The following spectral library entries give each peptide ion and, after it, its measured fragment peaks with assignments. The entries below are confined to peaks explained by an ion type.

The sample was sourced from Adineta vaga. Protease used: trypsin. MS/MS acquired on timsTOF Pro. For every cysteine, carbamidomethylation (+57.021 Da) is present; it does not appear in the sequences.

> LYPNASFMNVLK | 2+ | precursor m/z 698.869
-----
212.103 , 25 [internal PN];
249.160 , 173 [a2];
260.196 , 46 [y2];
277.155 , 42 [b2];
283.140 , 67 [internal PNA];
359.270 , 58 [y3];
370.170 , 50 [internal PNAS];
393.158 , 53 [internal FMN];
473.312 , 96 [y4];
480.191 , 29 [internal SFMN];
503.756 , 20 [y9-17^2];
517.243 , 26 [internal PNASF];
551.781 , 29 [y10-18^2];
552.285 , 81 [y10-17^2];
560.795 , 1000 [y10^2];
604.349 , 216 [y5];
642.323 , 42 [y11^2];
751.419 , 193 [y6];
838.449 , 283 [y7];
909.483 , 434 [y8];
1006.495 , 22 [y9-17];
1007.504 , 25 [y9-17 iso1];
1023.528 , 295 [y9];
1103.544 , 39 [y10-17];
1120.578 , 392 [y10]
-----
Conf.: very high, 99%

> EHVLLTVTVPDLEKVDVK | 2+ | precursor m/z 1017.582
-----
249.096 , 99 [b2-18];
267.110 , 195 [b2];
361.209 , 106 [y3];
366.178 , 586 [b3];
461.252 , 56 [b4-18];
479.266 , 466 [b4];
564.355 , 71 [a5];
574.333 , 89 [b5-18];
588.374 , 132 [y5];
592.348 , 1000 [b5];
675.385 , 262 [b6-18];
693.392 , 555 [b6];
774.454 , 592 [b7-18];
792.462 , 442 [b7];
830.499 , 133 [y7];
875.500 , 108 [b8-18];
876.503 , 109 [b8-18 iso1];
884.528 , 66 [y16^2];
893.512 , 104 [b8];
894.983 , 68 [b16^2];
974.567 , 304 [b9-18];
992.576 , 125 [b9];
1008.567 , 195 [precursor-18^2];
1009.077 , 416 [precursor-17^2];
1042.579 , 530 [y9];
1242.697 , 348 [y11];
1341.763 , 172 [y12];
1442.804 , 72 [y13]
-----
Conf.: very high, 98%

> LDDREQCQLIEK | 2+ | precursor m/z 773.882
-----
258.142 , 100 [y2-18];
276.156 , 190 [y2];
389.243 , 107 [y3];
500.247 , 42 [b4];
502.330 , 64 [y4];
514.712 , 94 [b8-17^2];
515.742 , 75 [y8-17^2];
523.225 , 233 [b8^2];
529.238 , 45 [internal DREQ];
571.247 , 35 [b9-17^2];
579.764 , 234 [b9^2];
602.312 , 144 [y9^2];
629.291 , 120 [b5];
630.385 , 46 [y5];
651.310 , 45 [y10-17^2];
659.827 , 1000 [y10^2];
717.339 , 67 [y11^2];
757.348 , 174 [b6];
764.876 , 54 [precursor-18^2];
765.375 , 136 [precursor-17^2];
765.882 , 185 [precursor-17^2 iso1];
917.376 , 137 [b7];
918.471 , 52 [y7];
1017.444 , 99 [a8];
1045.438 , 247 [b8];
1047.518 , 43 [y8];
1130.523 , 136 [a9];
1158.525 , 392 [b9];
1243.612 , 40 [a10];
1271.601 , 230 [b10];
1400.648 , 59 [b11]
-----
Conf.: very high, 99%